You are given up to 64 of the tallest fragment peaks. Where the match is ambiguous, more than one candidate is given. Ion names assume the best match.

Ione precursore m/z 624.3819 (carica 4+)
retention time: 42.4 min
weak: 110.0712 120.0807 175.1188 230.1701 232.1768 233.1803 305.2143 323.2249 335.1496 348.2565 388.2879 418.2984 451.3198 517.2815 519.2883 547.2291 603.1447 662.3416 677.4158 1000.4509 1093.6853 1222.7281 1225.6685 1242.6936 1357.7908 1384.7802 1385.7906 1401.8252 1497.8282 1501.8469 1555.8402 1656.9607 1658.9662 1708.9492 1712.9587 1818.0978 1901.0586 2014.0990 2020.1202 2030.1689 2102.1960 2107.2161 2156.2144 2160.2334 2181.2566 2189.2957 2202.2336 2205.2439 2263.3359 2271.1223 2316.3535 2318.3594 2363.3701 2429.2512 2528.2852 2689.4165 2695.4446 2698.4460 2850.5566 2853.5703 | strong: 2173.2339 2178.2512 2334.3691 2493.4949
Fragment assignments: 451.32: y1 +K[TMTpro]; 677.42: y3 +PE; 1401.83: y6 +EYK[TMTpro]; 418.30: b1 +[TMTpro]-L; 1093.69: b4 +QK[TMTpro]D; 1222.73: b5 +E; 1385.79: b6 +Y; 1818.10: b7 +K[TMTpro]; 1357.79: a6; 305.21: tag ion
Candidate sequences:
#1 [TMTpro]-LQK[TMTpro]DEYK[TMTpro]PEK[TMTpro] | 0.85
#2 other | 0.15
Modifications: a TMTpro tag on the N-terminus, a TMTpro tag on K3, a TMTpro tag on K7 and a TMTpro tag on K10
Elemental formula: C89[13C]28H192N18[15N]8O31
Theoretical neutral mass: 2493.4949 Da
Precursor error: +1.4 ppm
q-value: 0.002
Taxon: Rattus norvegicus
Peptide ends: one end was not made by the enzyme

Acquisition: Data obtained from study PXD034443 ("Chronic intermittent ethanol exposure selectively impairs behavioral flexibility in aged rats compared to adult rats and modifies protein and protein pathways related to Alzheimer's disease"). The analysed material came from Rattus norvegicus. Recorded for this sample: material: hippocampus; time: aged (70 weeks old at start); tmt mix: ethanol gavage and water gavage rats; fraction: 11. The protease used was trypsin. Mass spectrometer used: Q Exactive HF.